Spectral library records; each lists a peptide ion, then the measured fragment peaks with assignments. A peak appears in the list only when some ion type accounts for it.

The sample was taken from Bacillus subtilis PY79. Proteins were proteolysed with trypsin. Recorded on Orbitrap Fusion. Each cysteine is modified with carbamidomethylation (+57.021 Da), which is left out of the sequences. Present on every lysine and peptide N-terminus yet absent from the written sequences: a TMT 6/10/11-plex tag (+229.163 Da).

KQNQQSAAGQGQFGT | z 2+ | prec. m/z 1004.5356
- 159.076(12%) = y2-H2O
- 186.087(24%) = int(GQ)
- 230.170(28%) = intact tag
- 306.145(15%) = y3-H2O
- 559.435(11%) = a1
- 587.430(30%) = b1
- 715.489(17%) = b2
- 829.533(28%) = b3
- 929.595(30%) = a4
- 957.589(44%) = b4
- 1057.653(32%) = a5
- 1085.646(64%) = b5
- 1144.685(28%) = a6
- 1172.681(100%) = b6
- 1215.724(32%) = a7
- 1225.704(16%) = b7-H2O
- 1243.719(86%) = b7
- 1314.751(54%) = b8
- 1371.776(47%) = b9
- 1482.814(11%) = b10-NH3
- 1499.836(25%) = b10
- 1539.838(11%) = b11-NH3
- 1556.859(23%) = b11
Probability: 99%

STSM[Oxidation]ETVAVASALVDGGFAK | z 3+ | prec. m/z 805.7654
- 120.081(24%) = immonium F
- 230.171(100%) = intact tag
- 376.277(73%) = y1
- 447.314(33%) = y2
- 594.382(14%) = y3
- 651.404(11%) = y4
- 708.426(40%) = y5
- 781.361(14%) = b5
- 823.452(31%) = y6
- 864.399(89%) = b6-H2O
- 882.410(51%) = b6
- 922.519(24%) = y7
- 981.479(38%) = b7
- 988.516(13%) = b8-CH4SO
- 1052.513(86%) = b8
Probability: 99%

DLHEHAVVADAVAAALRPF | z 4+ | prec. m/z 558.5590
- 110.071(25%) = immonium H
- 120.081(20%) = immonium F
- 230.170(53%) = intact tag
- 263.139(14%) = y2
- 458.283(13%) = b2
- 532.326(17%) = y4
- 603.363(29%) = y5
- 674.400(32%) = y6
- 724.385(24%) = b4
- 745.438(38%) = y7
- 833.448(22%) = a5
- 861.443(61%) = b5
- 932.485(91%) = b6
- 1003.554(24%) = a7
- 1031.549(73%) = b7
- 1130.618(35%) = b8
- 1201.654(12%) = b9
- 1282.721(14%) = y13-NH3
- 1316.683(100%) = b10
- 1387.721(29%) = b11
Probability: 99%